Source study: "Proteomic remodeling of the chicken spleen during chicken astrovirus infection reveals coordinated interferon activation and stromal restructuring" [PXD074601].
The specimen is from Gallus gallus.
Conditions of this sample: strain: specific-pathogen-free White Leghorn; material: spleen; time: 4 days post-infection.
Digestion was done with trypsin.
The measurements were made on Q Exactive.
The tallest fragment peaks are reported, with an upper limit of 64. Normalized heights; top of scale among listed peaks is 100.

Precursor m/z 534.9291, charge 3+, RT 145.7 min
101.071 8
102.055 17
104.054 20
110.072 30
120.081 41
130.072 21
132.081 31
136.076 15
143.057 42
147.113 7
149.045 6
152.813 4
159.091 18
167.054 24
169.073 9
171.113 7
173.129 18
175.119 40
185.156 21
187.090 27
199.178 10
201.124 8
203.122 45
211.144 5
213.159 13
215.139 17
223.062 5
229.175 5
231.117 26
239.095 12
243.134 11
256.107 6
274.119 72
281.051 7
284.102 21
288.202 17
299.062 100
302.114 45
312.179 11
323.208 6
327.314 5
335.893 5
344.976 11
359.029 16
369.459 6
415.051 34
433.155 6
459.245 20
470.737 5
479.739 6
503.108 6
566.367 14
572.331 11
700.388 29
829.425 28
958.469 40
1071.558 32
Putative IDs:
- DWMVLEEQLFHR (prob. 99%)
Chemical formula: C73H107N19O20S; Error: -0.4 ppm; Intensity explained: 55%; Backbone bonds with an ion: 10 of 11; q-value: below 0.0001; Species: Gallus gallus; Neutral mass: 1601.765 Da; Order not shown by the fragments: D1-W2
Peak identities: 101.071 is Imm-Q, 102.055 is Imm-E, 104.054 is Imm-M, 110.072 is Imm-H, 120.081 is Imm-F, 159.091 is Imm-W, 175.119 is y1, 203.122 is internal-MV-CO, 213.159 is internal-VL, 215.139 is internal-LE-CO, 231.117 is internal-MV, 243.134 is internal-LE, 274.119 is a2, 284.102 is b2-H2O, 302.114 is b2, 312.179 is y2, 433.155 is b3, 459.245 is y3, 470.737 is y7-H2O^2, 479.739 is y7^2, 572.331 is y4, 700.388 is y5, 829.425 is y6, 958.469 is y7, 1071.558 is y8